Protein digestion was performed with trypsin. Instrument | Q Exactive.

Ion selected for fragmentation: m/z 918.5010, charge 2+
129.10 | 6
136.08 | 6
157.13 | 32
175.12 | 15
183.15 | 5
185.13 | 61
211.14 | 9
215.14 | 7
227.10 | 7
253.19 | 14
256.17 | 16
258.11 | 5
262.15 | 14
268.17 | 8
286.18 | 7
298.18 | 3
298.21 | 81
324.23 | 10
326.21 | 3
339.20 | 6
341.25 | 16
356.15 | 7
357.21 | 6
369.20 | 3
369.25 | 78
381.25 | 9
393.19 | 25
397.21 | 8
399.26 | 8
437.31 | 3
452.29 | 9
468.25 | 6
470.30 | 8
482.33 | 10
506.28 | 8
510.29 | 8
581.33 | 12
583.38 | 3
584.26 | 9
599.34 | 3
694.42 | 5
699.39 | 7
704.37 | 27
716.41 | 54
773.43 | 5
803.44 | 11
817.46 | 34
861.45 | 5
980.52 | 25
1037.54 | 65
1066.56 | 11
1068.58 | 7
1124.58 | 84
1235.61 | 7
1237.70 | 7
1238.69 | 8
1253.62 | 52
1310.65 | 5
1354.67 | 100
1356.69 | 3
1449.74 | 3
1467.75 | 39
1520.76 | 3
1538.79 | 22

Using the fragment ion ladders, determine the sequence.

The precursor at m/z 918.5010, charge 2+, has a neutral mass of 1834.987 Da.

y ladder, read from the C-terminal end, beginning with water plus a proton (19.018):
y1 175.12: +156.10 = R
y2 262.15: +87.03 = S
y3 393.19: +131.04 = M
y4 506.28: +113.09 = L/I
y6 716.41: +210.13 = a gap (could be L/I + P, in either order)
y7 817.46: +101.05 = T
y8 980.52: +163.06 = Y
y9 1037.54: +57.02 = G
y10 1124.58: +87.04 = S
y11 1253.62: +129.04 = E
y12 1354.67: +101.05 = T
y13 1467.75: +113.08 = L/I
y14 1538.79: +71.04 = A
The whole peptide (MH+) lies 297.20 above the last y ion, matching an unresolved gap

b ions in order from the N-terminus, measured from a proton (1.007):
b2 185.13: +184.12 = a gap (could be A + L/I, in either order)
b3 298.21: +113.08 = L/I
b4 369.25: +71.04 = A
b5 482.33: +113.08 = L/I
b6 583.38: +101.05 = T

Putting the steps together: [gap 184.12]LALTESGYT[gap 210.13]LMSR. This is not a full sequence. L stands for leucine or isoleucine, which have the same mass.

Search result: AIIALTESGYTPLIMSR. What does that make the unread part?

AI weighs 184.121, for the gap of 184.12.
PL weighs 210.137, for the gap of 210.13.
Calculated mass 1834.986 Da; observed 1834.987 Da.

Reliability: almost certain, 99%
Peak labels: 136.08 (Imm-Y), 157.13 (a2), 175.12 (y1), 183.15 (internal PL-CO), 185.13 (b2), 211.14 (internal PL), 215.14 (internal LT), 262.15 (y2), 268.17 (internal ALT-H2O), 286.18 (internal ALT), 298.21 (b3), 324.23 (internal PLI), 341.25 (a4), 369.25 (b4), 393.19 (y3), 399.26 (internal IALT), 482.33 (b5), 506.28 (y4), 583.38 (b6), 694.42 (b7-H2O), 699.39 (y6-NH3), 716.41 (y6), 817.46 (y7), 980.52 (y8), 1037.54 (y9), 1124.58 (y10), 1235.61 (y11-H2O), 1253.62 (y11), 1354.67 (y12), 1449.74 (y13-H2O), 1467.75 (y13), 1538.79 (y14)